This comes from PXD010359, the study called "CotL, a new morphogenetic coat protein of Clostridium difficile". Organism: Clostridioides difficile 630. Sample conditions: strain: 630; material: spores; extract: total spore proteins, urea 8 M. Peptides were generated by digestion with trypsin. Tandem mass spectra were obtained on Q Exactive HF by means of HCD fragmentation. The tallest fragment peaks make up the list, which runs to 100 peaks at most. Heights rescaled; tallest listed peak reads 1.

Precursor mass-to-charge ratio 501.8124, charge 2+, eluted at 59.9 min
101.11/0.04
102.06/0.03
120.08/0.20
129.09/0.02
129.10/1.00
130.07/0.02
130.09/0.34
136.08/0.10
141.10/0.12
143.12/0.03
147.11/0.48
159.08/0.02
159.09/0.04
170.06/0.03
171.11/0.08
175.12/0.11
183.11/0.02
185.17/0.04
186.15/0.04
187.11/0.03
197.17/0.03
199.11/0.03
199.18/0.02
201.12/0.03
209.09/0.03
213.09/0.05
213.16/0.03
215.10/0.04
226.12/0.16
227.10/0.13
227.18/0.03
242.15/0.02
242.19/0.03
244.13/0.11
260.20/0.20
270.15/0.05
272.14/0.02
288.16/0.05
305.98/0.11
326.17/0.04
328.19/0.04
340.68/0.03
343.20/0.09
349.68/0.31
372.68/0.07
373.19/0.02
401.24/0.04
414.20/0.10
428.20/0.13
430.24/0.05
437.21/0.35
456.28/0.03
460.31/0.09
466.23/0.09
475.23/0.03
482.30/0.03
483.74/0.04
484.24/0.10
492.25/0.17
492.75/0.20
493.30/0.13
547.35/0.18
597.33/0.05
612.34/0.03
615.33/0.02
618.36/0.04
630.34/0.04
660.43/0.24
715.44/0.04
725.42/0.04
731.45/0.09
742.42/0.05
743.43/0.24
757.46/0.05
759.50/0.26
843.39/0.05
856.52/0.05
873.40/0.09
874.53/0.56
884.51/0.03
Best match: KDVLSSLLK, 0.99
Chemical formula: C45H83N11O14 | Calculated mass: 1001.6121 Da | Mass error: -1.8 ppm | Share of listed intensity explained: 60% | Source protein: DUF4132 domain-containing protein (CD630_03400, Q18D80) | Position in protein: 1046-1054 | Measured neutral mass: 1001.610 Da
Peak identities:
101.11 → a1
129.10 → y1-H2O
130.09 → y1-NH3
147.11 → y1
183.11 → internal LS-H2O
185.17 → internal VL-CO
187.11 → internal DV-CO
199.18 → internal LL-CO
201.12 → internal LS
213.16 → internal VL
215.10 → internal DV
226.12 → b2-H2O
227.10 → b2-NH3
227.18 → internal LL
242.19 → y2-H2O
244.13 → b2
260.20 → y2
270.15 → internal LSS-H2O
288.16 → internal LSS
326.17 → b3-NH3
328.19 → internal DVL
343.20 → b3
401.24 → internal LSSL
456.28 → b4
460.31 → y4
493.30 → p-NH3²⁺
547.35 → y5
612.34 → b6-H2O
630.34 → b6
660.43 → y6
715.44 → a7
725.42 → b7-H2O
743.43 → b7
759.50 → y7
856.52 → b8
874.53 → y8